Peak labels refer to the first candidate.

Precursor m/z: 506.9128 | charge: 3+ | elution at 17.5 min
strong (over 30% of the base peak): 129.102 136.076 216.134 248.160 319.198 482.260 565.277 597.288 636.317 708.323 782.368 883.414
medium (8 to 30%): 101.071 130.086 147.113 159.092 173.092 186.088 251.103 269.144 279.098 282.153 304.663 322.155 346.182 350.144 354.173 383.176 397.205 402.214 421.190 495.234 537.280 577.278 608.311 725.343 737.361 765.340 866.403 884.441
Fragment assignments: 147.113: y1 +K, 248.160: y2 +T, 319.198: y3 +A, 482.260: y4 +Y, 597.288: y5 +D, 725.343: y6 +Q, 782.368: y7 +G, 883.414: y8 +T, 216.134: b2 +SK, 402.214: b3 +W, 565.277: b4 +Y, 636.317: b5 +A, 737.361: b6 +T, 129.102: y1-H2O, 130.086: y1-NH3, 708.323: y6-NH3, 354.173: y6-H2O++, 765.340: y7-NH3, 383.176: y7-NH3++, 537.280: a4, 173.092: internal-AT, 186.088: internal-GQ, 251.103: internal-DY-CO, 279.098: internal-DY, 421.190: internal-WYA, 101.071: immonium Q, 136.076: immonium Y, 159.092: immonium W
Candidate peptides: {"SKWYATGQDYATK": "near certain, 99%"}
Theoretical neutral mass: 1517.7151 Da
Error: +1.0 ppm
Explained intensity: 83%
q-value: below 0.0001
Source protein: Small ribosomal subunit protein uS3 (rpsC, B2UMT3)
Protein's organism: Akkermansia muciniphila

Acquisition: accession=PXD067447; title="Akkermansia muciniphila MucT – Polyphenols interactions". Species sampled: Akkermansia muciniphila ATCC BAA-835. Recorded for this sample: strain: MucT (ATCC BAA-835); material: cells; medium: basal medium; treatment: vehicle control; time: 12 h. Proteins were digested with trypsin. The instrument was Orbitrap Exploris 480, and the fragmentation method was HCD.